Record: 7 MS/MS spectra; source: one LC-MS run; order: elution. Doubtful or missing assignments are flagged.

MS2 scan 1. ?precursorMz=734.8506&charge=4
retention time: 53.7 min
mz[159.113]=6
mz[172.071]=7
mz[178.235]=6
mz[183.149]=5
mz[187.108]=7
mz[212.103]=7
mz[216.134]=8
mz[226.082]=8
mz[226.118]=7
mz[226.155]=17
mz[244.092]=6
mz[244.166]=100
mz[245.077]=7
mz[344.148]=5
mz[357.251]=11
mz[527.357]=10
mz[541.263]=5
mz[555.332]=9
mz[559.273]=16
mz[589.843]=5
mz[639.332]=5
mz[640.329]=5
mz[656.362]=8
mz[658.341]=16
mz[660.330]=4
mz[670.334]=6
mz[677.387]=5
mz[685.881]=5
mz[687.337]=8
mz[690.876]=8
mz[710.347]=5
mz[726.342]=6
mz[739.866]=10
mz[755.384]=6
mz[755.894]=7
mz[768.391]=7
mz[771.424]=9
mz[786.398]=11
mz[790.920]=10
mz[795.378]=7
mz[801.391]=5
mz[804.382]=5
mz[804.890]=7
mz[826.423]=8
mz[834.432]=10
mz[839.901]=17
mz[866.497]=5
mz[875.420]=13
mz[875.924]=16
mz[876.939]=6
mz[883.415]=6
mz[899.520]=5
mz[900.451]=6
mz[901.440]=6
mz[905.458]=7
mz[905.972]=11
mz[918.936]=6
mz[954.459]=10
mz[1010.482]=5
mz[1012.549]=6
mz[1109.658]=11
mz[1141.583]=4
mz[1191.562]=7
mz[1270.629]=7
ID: VSKDEVQNEGTAAESDS[+79.9663]PLKEDGLLPK (85%); else VSKDEVQNEGTAAES[+79.9663]DSPLKEDGLLPK (15%)
Source protein: Cell cycle and apoptosis regulator protein 2 (Ccar2, Q8VDP4)
Species: Mus musculus
Ions assigned under the best match:
m/z 159.113: a2+
m/z 187.108: b2+
m/z 216.134: internal-SK
m/z 226.082: internal-NE-H2O
m/z 226.155: y2-H2O+
m/z 244.092: internal-NE
m/z 244.166: y2+
m/z 245.077: internal-DE
m/z 344.148: internal-DEV
m/z 357.251: y3+
m/z 527.357: y5+
m/z 541.263: b5-H2O+
m/z 555.332: y10++
m/z 559.273: b5+
m/z 589.843: y11-H3PO4++
m/z 640.329: b6-H2O+
m/z 658.341: b6+
m/z 687.337: y12-H2O++
m/z 690.876: y13-H3PO4++
m/z 739.866: y13++
m/z 768.391: b7-H2O+
m/z 771.424: y7+
m/z 786.398: b7+
m/z 790.920: y15-H3PO4++
m/z 795.378: y14-H2O++
m/z 804.382: y14++
m/z 804.890: y14++ 13C
m/z 826.423: y16-H3PO4++
m/z 839.901: y15++
m/z 875.420: y16++
m/z 875.924: y16++ 13C
m/z 883.415: b8-NH3+
m/z 899.520: y8+
m/z 900.451: b8+
m/z 905.458: y18-H3PO4++
m/z 954.459: y18++
m/z 1109.658: y10+

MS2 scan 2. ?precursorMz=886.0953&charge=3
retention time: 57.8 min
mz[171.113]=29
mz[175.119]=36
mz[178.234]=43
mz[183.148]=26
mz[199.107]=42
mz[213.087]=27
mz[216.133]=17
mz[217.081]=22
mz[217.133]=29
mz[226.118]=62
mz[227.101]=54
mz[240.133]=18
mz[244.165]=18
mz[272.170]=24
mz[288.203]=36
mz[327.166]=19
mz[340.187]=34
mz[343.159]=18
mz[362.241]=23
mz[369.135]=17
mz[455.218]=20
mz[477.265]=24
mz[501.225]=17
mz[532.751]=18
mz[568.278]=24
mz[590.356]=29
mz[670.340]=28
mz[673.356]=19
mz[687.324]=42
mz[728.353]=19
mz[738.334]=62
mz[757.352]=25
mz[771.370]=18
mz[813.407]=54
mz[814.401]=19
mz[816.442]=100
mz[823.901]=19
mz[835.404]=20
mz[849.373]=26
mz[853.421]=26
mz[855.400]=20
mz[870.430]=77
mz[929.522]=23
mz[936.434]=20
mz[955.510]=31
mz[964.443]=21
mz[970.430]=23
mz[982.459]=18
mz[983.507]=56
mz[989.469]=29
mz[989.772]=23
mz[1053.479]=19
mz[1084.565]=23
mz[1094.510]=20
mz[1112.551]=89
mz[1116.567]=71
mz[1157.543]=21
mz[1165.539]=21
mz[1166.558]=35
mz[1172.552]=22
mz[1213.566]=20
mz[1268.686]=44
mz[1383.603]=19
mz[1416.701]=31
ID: TPQPC[+57.0215]SRPAS[+79.9663]PEPELLPELDSKK (80%); else TPQPC[+57.0215]S[+79.9663]RPASPEPELLPELDSKK (10%)
Source protein: Kinesin-like protein KIF1A (Kif1a, P33173)
Species: Mus musculus
Ions assigned under the best match:
m/z 171.113: a2+
m/z 199.107: b2+
m/z 327.166: b3+
m/z 340.187: internal-PEL
m/z 362.241: y3+
m/z 477.265: y4+
m/z 501.225: internal-PC[+57.0215]SR
m/z 532.751: b10-H3PO4++
m/z 590.356: y5+
m/z 670.340: internal-PELDSK
m/z 816.442: y7+
m/z 853.421: parent-H3PO4+++
m/z 929.522: y8+
m/z 1116.567: y20-H3PO4++
m/z 1165.539: y20++
m/z 1268.686: y11+

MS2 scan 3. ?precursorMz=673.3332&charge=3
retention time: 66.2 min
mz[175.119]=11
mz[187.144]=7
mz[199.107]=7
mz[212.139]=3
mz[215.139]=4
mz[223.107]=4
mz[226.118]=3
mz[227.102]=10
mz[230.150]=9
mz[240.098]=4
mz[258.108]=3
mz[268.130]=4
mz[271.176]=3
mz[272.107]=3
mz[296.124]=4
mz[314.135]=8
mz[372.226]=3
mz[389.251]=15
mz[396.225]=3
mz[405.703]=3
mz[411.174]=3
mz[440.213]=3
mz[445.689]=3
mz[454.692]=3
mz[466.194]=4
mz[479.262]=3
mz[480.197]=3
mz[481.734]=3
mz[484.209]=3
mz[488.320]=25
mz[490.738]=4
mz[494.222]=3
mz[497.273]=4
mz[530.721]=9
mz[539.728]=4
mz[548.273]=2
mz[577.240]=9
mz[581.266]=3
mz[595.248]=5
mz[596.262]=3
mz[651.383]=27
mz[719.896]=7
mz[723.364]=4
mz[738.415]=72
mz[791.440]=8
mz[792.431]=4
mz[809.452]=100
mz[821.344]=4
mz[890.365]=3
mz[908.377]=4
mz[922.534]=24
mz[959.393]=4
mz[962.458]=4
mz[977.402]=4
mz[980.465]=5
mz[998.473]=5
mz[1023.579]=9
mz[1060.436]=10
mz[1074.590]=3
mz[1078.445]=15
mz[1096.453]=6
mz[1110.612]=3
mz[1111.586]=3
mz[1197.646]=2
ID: TKS[+79.9663]PTPESSTIASYVTLR (90%); else TKSPT[+79.9663]PESSTIASYVTLR (5%)
Source protein: Pleckstrin homology domain containing, family A member 5 (Plekha5, E9Q6H8)
Species: Mus musculus
Ions assigned under the best match:
m/z 175.119: y1+
m/z 187.144: internal-TI-CO
m/z 199.107: internal-PT
m/z 212.139: b2-H2O+
m/z 215.139: internal-TI
m/z 227.102: internal-PE
m/z 230.150: b2+
m/z 271.176: y2-NH3+
m/z 296.124: internal-PES-H2O
m/z 314.135: internal-PES
m/z 372.226: y3-NH3+
m/z 389.251: y3+
m/z 396.225: b4-H3PO4+
m/z 405.703: b8-H3PO4++
m/z 411.174: b7++
m/z 445.689: b8-H2O++
m/z 454.692: b8++
m/z 488.320: y4+
m/z 497.273: b5-H3PO4+
m/z 539.728: b10-H2O++
m/z 577.240: b5-H2O+
m/z 595.248: b5+
m/z 596.262: b11-H2O++
m/z 651.383: y5+
m/z 723.364: b7-H3PO4+
m/z 738.415: y6+
m/z 791.440: y7-H2O+
m/z 792.431: y7-NH3+
m/z 809.452: y7+
m/z 821.344: b7+
m/z 890.365: b8-H2O+
m/z 908.377: b8+
m/z 922.534: y8+
m/z 977.402: b9-H2O+
m/z 998.473: b10-H3PO4+
m/z 1023.579: y9+
m/z 1078.445: b10-H2O+
m/z 1096.453: b10+
m/z 1110.612: y10+
m/z 1197.646: y11+

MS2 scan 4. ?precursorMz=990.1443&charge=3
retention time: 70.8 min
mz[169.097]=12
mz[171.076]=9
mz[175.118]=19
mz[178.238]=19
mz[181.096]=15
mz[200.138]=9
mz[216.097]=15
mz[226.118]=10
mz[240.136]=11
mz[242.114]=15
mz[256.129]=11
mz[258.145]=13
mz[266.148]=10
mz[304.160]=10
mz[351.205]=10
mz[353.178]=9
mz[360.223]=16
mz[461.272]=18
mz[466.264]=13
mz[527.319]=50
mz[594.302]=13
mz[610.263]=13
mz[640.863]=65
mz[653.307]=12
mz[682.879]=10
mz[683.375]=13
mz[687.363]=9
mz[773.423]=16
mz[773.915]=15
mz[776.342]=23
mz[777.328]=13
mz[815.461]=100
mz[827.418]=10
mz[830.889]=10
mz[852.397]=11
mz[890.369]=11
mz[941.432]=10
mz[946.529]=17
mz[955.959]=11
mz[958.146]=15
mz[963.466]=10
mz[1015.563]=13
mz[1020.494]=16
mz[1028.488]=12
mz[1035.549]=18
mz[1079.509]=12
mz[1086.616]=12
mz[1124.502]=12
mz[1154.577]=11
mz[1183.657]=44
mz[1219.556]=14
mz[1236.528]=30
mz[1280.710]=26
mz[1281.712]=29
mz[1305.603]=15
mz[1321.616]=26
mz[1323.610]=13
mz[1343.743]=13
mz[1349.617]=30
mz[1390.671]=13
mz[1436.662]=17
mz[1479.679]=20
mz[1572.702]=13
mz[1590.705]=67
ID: DQGFRGDGGSTTGLSAT[+79.9663]PPASLPGSLTNVK (45%); else DQGFRGDGGSTTGLS[+79.9663]ATPPASLPGSLTNVK (40%); else something unlisted (15%)
Source protein: Serine/threonine-protein kinase B-raf (Braf, P28028)
Species: Mus musculus
Ions assigned under the best match:
m/z 169.097: internal-PA
m/z 216.097: a2+
m/z 240.136: internal-GLS-H2O
m/z 242.114: internal-PGS
m/z 256.129: internal-PAS
m/z 258.145: internal-GLS
m/z 266.148: internal-PPA
m/z 360.223: y3+
m/z 461.272: y4+
m/z 466.264: internal-PPASL
m/z 610.263: b13-NH3++
m/z 640.863: y13++
m/z 776.342: b7+
m/z 815.461: y8+
m/z 890.369: b9+
m/z 1015.563: y10+
m/z 1028.488: b22-H3PO4++
m/z 1086.616: y11+
m/z 1154.577: y24++
m/z 1183.657: y12+
m/z 1236.528: b13+
m/z 1280.710: y13+
m/z 1281.712: y13+ 13C
m/z 1321.616: a14+
m/z 1349.617: b14+
m/z 1436.662: b15+
m/z 1590.705: b17-H3PO4+

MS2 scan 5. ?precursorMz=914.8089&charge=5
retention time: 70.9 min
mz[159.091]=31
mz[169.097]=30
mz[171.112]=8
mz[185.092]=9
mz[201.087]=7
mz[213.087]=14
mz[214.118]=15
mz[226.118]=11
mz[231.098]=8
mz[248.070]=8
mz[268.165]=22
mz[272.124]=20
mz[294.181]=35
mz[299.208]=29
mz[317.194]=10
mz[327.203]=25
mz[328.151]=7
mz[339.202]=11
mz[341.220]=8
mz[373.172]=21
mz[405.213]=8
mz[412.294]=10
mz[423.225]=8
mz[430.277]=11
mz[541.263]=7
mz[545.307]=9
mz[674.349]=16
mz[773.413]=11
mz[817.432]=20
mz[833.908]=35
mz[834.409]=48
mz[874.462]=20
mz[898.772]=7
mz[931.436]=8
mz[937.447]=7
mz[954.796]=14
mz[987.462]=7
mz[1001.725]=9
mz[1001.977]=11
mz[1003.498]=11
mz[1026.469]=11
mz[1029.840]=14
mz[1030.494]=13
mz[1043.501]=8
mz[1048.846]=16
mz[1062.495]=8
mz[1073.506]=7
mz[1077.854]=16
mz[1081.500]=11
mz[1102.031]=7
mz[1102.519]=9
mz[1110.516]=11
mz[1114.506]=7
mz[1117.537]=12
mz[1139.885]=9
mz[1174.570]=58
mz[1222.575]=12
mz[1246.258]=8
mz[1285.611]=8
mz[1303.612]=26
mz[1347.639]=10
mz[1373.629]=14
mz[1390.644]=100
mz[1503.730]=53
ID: AAETPAVAS[+79.9663]C[+57.0215]WSGPQVS[+79.9663]PEHKELSHSPPRENSFESSLEFK (30%); else AAETPAVASC[+57.0215]WS[+79.9663]GPQVS[+79.9663]PEHKELSHSPPRENSFESSLEFK (15%); else AAETPAVASC[+57.0215]WSGPQVS[+79.9663]PEHKELSHS[+79.9663]PPRENSFESSLEFK (15%); else AAETPAVASC[+57.0215]WSGPQVS[+79.9663]PEHKELS[+79.9663]HSPPRENSFESSLEFK (5%); else something unlisted (35%)
Ions assigned under the best match:
m/z 159.091: immonium W
m/z 268.165: internal-PAV
m/z 272.124: b3+
m/z 294.181: y2+
m/z 328.151: internal-ETP
m/z 339.202: internal-PAVA
m/z 373.172: b4+
m/z 405.213: y3-H2O+
m/z 423.225: y3+
m/z 541.263: b6+
m/z 833.908: y14++
m/z 834.409: y14++ 13C
m/z 937.447: y16-NH3++
m/z 1073.506: y9+
m/z 1174.570: y20++
m/z 1347.639: y23-NH3++
Apparently also in the isolation window: GVGIISEGNETVEDIAAR, 2+, precursor 915.47. Ions: b3+ 214.118, y3+ 317.194, b4+ 327.203, y4+ 430.277, y5+ 545.307, y6+ 674.349, y7+ 773.413, y8+ 874.462, y12+ 1303.612, y13+ 1390.644, y14+ 1503.730

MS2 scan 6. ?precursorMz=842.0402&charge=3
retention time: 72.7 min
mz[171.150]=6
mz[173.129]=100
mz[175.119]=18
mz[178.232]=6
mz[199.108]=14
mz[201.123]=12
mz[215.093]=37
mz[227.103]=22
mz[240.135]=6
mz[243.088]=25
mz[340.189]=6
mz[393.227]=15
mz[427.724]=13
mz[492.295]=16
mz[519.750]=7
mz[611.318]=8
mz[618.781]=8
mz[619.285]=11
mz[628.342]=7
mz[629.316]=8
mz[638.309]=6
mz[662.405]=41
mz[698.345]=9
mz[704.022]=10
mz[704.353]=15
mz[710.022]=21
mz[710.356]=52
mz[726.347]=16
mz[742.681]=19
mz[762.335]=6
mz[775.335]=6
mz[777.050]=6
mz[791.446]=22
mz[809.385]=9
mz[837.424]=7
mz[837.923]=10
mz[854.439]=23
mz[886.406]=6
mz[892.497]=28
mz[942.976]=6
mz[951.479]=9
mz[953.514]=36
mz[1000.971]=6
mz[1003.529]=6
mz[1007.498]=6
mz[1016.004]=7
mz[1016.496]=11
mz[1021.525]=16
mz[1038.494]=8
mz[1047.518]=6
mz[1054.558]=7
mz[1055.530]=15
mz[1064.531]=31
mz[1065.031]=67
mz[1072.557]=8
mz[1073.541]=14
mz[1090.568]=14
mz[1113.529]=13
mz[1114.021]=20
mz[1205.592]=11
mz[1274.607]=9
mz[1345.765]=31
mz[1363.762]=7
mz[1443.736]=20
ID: SLPELDRDKS[+79.9663]DS[+79.9663]ETEGLVFAR (98%)
Source protein: Erythrocyte membrane protein band 4.1 like 1 (Epb41l1, E9PV14)
Species: Mus musculus
Ions assigned:
m/z 173.129: a2+
m/z 175.119: y1+
m/z 201.123: b2+
m/z 340.189: internal-LPE
m/z 393.227: y3+
m/z 492.295: y4+
m/z 611.318: internal-PELDR
m/z 662.405: y6+
m/z 726.347: internal-PELDRD
m/z 775.335: y19+++
m/z 791.446: y7+
m/z 809.385: parent-H3PO4+++
m/z 886.406: y15-H3PO4++
m/z 892.497: y8+
m/z 1003.529: y9-H2O+
m/z 1021.525: y9+
m/z 1054.558: b9+
m/z 1090.568: y10-H3PO4+
m/z 1113.529: y19-H3PO4++
m/z 1114.021: y19-H3PO4++ 13C
m/z 1205.592: y11-H3PO4+

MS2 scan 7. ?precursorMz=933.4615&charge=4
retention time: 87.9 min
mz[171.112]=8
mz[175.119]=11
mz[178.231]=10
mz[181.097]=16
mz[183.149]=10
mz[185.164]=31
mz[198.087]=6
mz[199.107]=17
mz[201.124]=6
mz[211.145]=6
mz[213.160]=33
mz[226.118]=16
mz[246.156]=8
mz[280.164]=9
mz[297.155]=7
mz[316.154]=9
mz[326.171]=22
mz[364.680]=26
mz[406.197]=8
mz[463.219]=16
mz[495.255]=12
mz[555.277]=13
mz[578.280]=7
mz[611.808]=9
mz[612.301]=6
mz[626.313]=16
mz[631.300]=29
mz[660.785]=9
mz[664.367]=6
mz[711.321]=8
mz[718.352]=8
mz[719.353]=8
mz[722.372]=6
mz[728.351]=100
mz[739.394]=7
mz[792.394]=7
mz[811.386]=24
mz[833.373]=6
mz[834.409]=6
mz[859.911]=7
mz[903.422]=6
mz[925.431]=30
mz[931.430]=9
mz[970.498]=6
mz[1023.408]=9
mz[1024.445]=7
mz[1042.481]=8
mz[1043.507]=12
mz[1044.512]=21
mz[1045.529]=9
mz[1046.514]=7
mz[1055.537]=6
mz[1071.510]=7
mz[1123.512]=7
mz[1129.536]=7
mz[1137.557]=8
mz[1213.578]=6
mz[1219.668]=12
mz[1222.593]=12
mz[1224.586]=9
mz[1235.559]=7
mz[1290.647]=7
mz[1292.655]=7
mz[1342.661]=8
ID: VLLPLDTQALSDTPQTPHDSPALPTVNT[+79.9663]PPC[+57.0215]QAR (60%); else something unlisted (40%)
Ions assigned:
m/z 171.112: internal-TP-CO
m/z 175.119: y1+
m/z 181.097: internal-TP-H2O
m/z 183.149: internal-LP-CO
m/z 185.164: a2+
m/z 199.107: internal-TP
m/z 201.124: internal-LS
m/z 211.145: internal-LP
m/z 213.160: b2+
m/z 226.118: internal-PQ
m/z 246.156: y2+
m/z 316.154: y5++
m/z 326.171: internal-PLD
m/z 364.680: y6++
m/z 406.197: y7-H3PO4++
m/z 463.219: y8-H3PO4++
m/z 555.277: internal-PLDTQ
m/z 611.808: y11-H3PO4++
m/z 626.313: internal-PLDTQA
m/z 631.300: y5+
m/z 711.321: y6-NH3+
m/z 728.351: y6+
m/z 811.386: y7-H3PO4+
m/z 925.431: y8-H3PO4+
m/z 1023.408: y8+
m/z 1222.593: y11-H3PO4+

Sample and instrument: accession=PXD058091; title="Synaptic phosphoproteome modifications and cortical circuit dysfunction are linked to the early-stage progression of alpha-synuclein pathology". The sample was prepared from Mus musculus. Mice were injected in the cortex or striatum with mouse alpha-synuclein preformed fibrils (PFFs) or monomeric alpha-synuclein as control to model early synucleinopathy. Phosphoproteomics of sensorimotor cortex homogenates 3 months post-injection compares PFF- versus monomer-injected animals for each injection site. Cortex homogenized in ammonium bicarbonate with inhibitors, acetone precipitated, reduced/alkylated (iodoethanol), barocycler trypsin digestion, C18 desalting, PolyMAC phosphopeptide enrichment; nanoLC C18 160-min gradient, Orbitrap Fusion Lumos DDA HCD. Recorded for this sample: strain: C57; material: sensorimotor cortex homogenate; treatment: alpha-synuclein preformed fibrils; time: 3 months post-injection; extract: phosphopeptide enrichment (PolyMAC). The protease used was trypsin. Instrument: Orbitrap Fusion Lumos, HCD.